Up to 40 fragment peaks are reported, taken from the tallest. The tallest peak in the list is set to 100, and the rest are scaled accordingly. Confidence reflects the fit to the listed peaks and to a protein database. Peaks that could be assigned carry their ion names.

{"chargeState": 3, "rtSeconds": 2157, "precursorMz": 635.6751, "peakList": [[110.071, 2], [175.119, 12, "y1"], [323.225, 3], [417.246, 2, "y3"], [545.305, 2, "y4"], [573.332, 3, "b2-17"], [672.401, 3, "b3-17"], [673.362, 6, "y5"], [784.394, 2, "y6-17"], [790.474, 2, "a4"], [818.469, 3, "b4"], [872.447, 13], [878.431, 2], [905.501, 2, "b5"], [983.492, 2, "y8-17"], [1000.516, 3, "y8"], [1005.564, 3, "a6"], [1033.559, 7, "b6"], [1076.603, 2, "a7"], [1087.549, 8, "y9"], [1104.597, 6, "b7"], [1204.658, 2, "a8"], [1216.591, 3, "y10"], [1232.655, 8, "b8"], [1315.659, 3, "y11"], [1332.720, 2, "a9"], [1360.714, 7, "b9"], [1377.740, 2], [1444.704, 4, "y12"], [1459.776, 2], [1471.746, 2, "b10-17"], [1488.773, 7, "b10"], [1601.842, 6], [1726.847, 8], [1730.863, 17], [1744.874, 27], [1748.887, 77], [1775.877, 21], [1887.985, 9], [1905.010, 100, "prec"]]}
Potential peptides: {"[TMTpro]-REVESQAQQQLER": "firm"}
Monoisotopic mass: 1904.0036 Da; Error: -0.1 ppm; Bond coverage: 11 of 12; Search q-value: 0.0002; Protein's organism: Rattus norvegicus; Observed mass: 1904.003 Da

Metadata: Species: Rattus norvegicus. Sample conditions: material: hippocampus; time: young adult (8 weeks old at start); tmt mix: ethanol gavage and water gavage rats; fraction: 9. Digested with trypsin. The experiment used Q Exactive HF as its mass spectrometer.